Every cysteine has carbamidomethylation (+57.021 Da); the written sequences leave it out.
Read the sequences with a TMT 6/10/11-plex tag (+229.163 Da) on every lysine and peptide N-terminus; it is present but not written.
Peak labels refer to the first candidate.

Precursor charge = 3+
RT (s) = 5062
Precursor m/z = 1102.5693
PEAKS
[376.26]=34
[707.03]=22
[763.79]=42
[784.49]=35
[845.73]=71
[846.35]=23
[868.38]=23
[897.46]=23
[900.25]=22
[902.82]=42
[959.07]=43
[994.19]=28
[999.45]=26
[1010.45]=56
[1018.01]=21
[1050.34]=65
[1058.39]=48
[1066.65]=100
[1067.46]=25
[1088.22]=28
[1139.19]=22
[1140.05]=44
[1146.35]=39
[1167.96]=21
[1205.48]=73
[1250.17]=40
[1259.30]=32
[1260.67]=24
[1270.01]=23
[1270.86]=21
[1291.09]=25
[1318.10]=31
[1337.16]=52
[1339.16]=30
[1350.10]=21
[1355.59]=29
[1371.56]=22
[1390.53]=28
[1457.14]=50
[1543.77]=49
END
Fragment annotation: y1 at 376.26; b13 2+ at 845.73; y5 at 897.46; b14 2+ at 902.82; b15 2+ at 959.07; y6 at 1010.45; b19 2+ at 1205.48; y8 at 1260.67; b20 2+ at 1270.01; b21 2+ at 1350.10; y9-H2O at 1371.56; b12 at 1543.77
Potential peptides:
  LDASEIQVDETIFLLESYIECTMK: 0.60
Neutral mass: 3304.686 Da

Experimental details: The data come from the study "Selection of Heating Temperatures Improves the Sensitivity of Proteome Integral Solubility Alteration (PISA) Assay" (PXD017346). Taxon: Homo sapiens. Lysates reduced (TCEP), alkylated (iodoacetamide), SP3 on-bead Lys-C/trypsin digestion, TMT labelling, pooling, high-pH reversed-phase fractionation into 24 fractions; LC-MS/MS with FAIMS on Orbitrap Fusion. Sample conditions: material: cell line lysate. The digest was prepared with trypsin. Mass spectrometer Orbitrap Fusion, fragmentation CID. Low-resolution MS/MS; allow 0.5 m/z on fragment masses.